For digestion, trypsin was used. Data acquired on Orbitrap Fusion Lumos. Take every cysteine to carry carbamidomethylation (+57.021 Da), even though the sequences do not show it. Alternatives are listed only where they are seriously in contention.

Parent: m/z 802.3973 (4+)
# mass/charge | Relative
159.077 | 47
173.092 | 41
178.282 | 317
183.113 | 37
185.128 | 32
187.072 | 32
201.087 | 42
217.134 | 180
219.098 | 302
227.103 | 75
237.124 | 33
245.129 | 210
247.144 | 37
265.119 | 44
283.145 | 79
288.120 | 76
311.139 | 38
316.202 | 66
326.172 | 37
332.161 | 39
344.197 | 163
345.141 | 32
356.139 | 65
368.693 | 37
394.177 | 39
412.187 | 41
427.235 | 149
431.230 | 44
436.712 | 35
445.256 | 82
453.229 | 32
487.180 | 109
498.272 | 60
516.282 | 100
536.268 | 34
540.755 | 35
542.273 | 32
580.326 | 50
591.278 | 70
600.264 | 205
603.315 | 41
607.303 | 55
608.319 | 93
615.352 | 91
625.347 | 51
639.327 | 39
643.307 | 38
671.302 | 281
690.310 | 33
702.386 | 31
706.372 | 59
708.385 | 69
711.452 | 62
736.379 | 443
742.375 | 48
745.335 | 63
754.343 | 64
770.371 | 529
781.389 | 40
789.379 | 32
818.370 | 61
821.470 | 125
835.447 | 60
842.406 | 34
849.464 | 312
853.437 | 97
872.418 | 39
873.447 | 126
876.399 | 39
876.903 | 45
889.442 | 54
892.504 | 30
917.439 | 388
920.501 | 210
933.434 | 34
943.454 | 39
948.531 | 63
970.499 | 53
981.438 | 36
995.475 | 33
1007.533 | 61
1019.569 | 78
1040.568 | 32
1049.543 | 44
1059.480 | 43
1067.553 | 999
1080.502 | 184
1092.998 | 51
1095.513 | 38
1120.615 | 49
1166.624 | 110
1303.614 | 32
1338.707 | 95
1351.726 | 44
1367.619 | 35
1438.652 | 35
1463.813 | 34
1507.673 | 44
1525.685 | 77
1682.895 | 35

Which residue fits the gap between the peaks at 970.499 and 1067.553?
They sit 97.054 apart, and that matches proline (P) (residue mass 97.053).

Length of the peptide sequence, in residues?
A total of 29 residues.

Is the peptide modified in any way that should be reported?
Reportable modification: yes; oxidation on M2.

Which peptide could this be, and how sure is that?
AM[Oxidation]HMLAVFYTGEASPFVTAVPPHLYQIAE [95%]

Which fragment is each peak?
1067.55 y9
770.37 b7
736.38 internal PPHLYQ
917.44 b8
219.10 y2
671.30 b6
245.13 internal PF
600.26 b5
1080.50 b9
217.13 internal PF-28
344.20 internal PFV
873.45 y7
1166.62 y10
487.18 b4
516.28 internal PFVTA
853.44 b8-64
1338.71 y12
608.32 internal PPHLY
615.35 internal PFVTAV
445.26 internal PPHL
283.15 internal FY-28
1525.69 b14
288.12 internal TGE
591.28 b10^2
356.14 b3
754.34 b14-18^2
706.37 b7-64
607.30 b6-64
889.44 a8
970.50 y8
742.38 a7
159.08 internal TG
876.90 b16-18^2 isotope
431.23 internal SPFV
265.12 internal YT
1507.67 b14-18
1049.54 y9-18
201.09 y2-18
412.19 internal FYT
173.09 internal TA
394.18 internal FYT-18
332.16 internal SPF
639.33 internal PHLYQ
876.40 b16-18^2
643.31 a6
311.14 internal FY
247.14 internal VF
1367.62 b12
540.76 b9^2
1438.65 b13
536.27 b5-64
237.12 internal YT-28
185.13 internal LA
453.23 internal HMLA
187.07 internal GE
1303.61 b12-64
542.27 internal HLYQ
345.14 internal GEAS

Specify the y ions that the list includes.
y2, y7, y8, y9, y10 and y12.

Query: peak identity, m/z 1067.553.
m/z: 1067.553 | Ion: y9 | Description: the last 9 residues (PPHLYQIAE), charge 1+

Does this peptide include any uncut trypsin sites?
No, none.